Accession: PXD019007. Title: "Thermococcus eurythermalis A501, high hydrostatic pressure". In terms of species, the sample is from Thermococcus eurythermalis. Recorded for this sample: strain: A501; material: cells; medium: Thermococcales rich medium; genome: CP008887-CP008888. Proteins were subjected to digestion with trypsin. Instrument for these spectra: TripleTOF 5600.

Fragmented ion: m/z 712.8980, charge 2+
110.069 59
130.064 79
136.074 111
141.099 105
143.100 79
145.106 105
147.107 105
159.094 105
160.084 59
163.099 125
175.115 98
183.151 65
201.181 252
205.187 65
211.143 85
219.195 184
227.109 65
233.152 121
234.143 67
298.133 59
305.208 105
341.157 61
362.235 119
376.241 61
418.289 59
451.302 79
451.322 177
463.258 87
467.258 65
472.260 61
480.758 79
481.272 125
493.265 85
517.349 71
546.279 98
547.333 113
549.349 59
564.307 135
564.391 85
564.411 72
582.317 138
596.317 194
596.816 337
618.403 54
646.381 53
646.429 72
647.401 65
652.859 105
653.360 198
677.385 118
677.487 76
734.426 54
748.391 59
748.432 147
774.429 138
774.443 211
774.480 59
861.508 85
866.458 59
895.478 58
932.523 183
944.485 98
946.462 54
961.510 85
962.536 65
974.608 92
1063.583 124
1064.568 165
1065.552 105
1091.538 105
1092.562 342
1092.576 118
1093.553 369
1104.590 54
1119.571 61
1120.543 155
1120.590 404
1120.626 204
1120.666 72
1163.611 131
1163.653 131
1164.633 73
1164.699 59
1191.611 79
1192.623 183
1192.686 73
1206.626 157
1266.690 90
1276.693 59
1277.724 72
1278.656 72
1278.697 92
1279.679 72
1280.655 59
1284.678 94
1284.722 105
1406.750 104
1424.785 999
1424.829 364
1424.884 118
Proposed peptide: (itraq8)-GMALAFAANVR
Confidence in the match: 90%
Mods: an iTRAQ 8-plex tag on the N-terminus | Mass error: -6.9 ppm | Matched intensity: 8% | Bonds covered: 5 of 10 | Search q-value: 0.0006 | From protein: Aldehyde:ferredoxin oxidoreductase (TEU_10675, A0A097QWD5) | Protein positions: 451-461 | Species: Thermococcus eurythermalis | Observed mass: 1423.781 Da
Interpreted peaks: 362.235 -> b1 | 564.307 -> b3 | 677.385 -> b4 | 748.432 -> b5 | 861.508 -> y8 | 932.523 -> y9 | 1063.583 -> y10